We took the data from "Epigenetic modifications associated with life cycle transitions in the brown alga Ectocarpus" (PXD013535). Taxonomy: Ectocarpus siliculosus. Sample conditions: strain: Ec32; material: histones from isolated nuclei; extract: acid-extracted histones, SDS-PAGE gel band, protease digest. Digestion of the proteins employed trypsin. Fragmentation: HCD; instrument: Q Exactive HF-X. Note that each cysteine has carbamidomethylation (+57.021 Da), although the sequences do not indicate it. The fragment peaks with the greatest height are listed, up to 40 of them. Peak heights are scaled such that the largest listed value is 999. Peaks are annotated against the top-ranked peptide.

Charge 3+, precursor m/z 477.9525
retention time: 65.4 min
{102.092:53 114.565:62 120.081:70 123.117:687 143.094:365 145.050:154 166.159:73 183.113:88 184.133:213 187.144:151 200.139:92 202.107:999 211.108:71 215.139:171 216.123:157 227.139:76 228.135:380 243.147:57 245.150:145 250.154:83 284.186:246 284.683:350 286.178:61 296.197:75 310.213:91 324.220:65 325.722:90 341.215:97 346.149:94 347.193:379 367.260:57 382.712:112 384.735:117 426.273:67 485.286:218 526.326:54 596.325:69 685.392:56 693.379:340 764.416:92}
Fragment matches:
596.33 y6
693.38 y7 +P
347.19 y7^2+
764.42 y8 +A
382.71 y8^2+
228.14 b2 +LN
341.22 b3 +L
211.11 b2-NH3
200.14 a2
286.18 TLA internal
Sequence: LNLLTLAPGGHIGR
Reliability: fairly high, 90%
Lower-ranked matches: none
PTMs: none | Formula: C64H110N20O17 | Calculated monoisotopic mass: 1430.8358 Da | Mass error: -0.1 ppm | Bonds covered: 5 of 13 | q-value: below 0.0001 | Source protein: Large ribosomal subunit protein uL4 C-terminal domain-containing protein (Esi_0454_0002, D7G1N6) | Protein positions: 233-246